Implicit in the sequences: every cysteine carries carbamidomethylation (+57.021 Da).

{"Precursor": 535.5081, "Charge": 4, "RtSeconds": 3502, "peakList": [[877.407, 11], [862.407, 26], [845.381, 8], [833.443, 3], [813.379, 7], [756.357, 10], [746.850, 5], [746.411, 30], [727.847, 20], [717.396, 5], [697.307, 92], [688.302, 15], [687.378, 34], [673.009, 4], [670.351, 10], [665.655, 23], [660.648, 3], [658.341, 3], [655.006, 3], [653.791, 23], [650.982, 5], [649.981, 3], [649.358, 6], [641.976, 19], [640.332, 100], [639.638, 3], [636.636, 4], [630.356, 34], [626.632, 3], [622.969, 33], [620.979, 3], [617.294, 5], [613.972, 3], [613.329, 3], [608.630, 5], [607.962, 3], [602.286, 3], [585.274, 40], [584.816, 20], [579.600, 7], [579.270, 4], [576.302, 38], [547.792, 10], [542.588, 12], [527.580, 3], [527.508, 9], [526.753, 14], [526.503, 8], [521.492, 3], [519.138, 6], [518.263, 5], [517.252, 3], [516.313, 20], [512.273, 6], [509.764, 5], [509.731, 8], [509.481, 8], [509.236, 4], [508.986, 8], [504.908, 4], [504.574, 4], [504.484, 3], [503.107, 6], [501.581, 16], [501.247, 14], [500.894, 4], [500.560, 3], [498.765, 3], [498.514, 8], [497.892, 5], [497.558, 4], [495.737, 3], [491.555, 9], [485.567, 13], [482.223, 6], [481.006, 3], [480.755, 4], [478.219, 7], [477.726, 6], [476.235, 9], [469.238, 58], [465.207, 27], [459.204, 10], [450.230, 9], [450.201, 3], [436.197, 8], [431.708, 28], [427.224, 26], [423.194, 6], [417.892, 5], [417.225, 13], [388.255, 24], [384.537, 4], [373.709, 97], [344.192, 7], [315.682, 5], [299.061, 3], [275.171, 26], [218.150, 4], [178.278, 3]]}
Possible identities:
- STAFRGDRGNDESPIEM[Oxidation]IK [weak, 60%]
Measured neutral mass: 2138.003 Da
Annotated peaks: {"y(6) 2+": 373.709, "y(7) 2+": 417.225, "b(12) 3+": 436.197, "b(13) 3+": 465.207, "b(14) 3+": 497.558, "b(14) 3+ M+1": 497.892, "y(4)-H2O": 518.263, "y(5)": 649.358, "y(17) 3+": 650.982, "b(12) 2+": 653.791, "b(13)-H2O 2+": 688.302, "b(13) 2+": 697.307, "y(6)": 746.411, "y(7)": 833.443}

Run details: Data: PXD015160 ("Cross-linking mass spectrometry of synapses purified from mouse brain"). The biological material was derived from Mus musculus. Experimental condition: material: hippocampal synaptosomes; treatment: DSSO cross-linking. Enzyme used for proteolysis: trypsin. Tandem mass spectra were obtained on LTQ Orbitrap by means of CID fragmentation.